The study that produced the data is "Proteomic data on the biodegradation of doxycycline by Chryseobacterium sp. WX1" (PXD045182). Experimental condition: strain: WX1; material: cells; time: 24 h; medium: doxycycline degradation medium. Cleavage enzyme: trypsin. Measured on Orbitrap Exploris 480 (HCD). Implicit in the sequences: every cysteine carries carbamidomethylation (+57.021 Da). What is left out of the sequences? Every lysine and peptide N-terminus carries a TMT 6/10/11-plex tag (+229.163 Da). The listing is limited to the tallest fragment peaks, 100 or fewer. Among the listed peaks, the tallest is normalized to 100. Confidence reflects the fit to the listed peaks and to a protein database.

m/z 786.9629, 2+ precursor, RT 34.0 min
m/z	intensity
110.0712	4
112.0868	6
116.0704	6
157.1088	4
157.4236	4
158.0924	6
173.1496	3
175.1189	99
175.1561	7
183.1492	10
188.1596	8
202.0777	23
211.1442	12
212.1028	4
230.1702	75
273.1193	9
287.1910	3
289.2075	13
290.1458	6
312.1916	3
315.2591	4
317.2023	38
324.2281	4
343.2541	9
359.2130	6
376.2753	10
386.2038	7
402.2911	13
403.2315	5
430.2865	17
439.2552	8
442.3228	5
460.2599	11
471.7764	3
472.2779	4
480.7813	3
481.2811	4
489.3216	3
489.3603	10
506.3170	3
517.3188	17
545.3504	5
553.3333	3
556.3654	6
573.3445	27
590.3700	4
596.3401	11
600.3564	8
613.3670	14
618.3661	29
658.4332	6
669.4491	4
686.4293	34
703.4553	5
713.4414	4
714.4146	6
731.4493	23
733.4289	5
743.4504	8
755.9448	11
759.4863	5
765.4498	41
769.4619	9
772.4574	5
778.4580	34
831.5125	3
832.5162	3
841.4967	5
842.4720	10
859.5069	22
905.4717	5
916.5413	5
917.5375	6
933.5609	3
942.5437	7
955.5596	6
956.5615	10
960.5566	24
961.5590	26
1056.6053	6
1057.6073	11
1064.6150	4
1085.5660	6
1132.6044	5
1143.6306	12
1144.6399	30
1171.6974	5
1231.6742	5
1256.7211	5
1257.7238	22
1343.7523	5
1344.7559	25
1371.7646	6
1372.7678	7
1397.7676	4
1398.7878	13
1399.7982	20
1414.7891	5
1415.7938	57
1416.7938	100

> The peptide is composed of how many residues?
12 residues.

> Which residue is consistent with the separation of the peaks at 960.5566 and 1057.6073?
A difference of 97.0507 is observed; it matches proline (P), residue mass 97.0528.

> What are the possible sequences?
{"SLSTIQTPLLDR": 0.99}

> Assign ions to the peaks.
175.1189 = y1, 230.1702 = tag ion, 317.2023 = b1, 618.3661 = b4, 961.5590 = b7 13C, 960.5566 = b7, 731.4493 = b5, 859.5069 = b6, 430.2865 = b2, 517.3188 = b3, 613.3670 = y5, 289.2075 = a1, 402.2911 = a2, 1143.6306 = y10, 1057.6073 = b8, 596.3401 = y5-NH3, 842.4720 = y7, 273.1193 = y2-NH3, 600.3564 = b4-H2O, 439.2552 = int. PLLD, 386.2038 = y3-NH3, 942.5437 = b7-H2O, 955.5596 = y8, 1056.6053 = y9, 112.0868 = Imm-R-NH3, 714.4146 = y6, 290.1458 = y2, 158.0924 = y1-NH3, 1256.7211 = y11, 703.4553 = a5, 403.2315 = y3, 841.4967 = b6-H2O, 713.4414 = b5-H2O, 324.2281 = int. PLL, 590.3700 = a4, 157.1088 = y1-H2O, 489.3216 = a3, 312.1916 = int. TPL, 832.5162 = a6 13C, 831.5125 = a6

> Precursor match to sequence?
That is an error of +1.7 ppm, since the calculated m/z is 786.9616.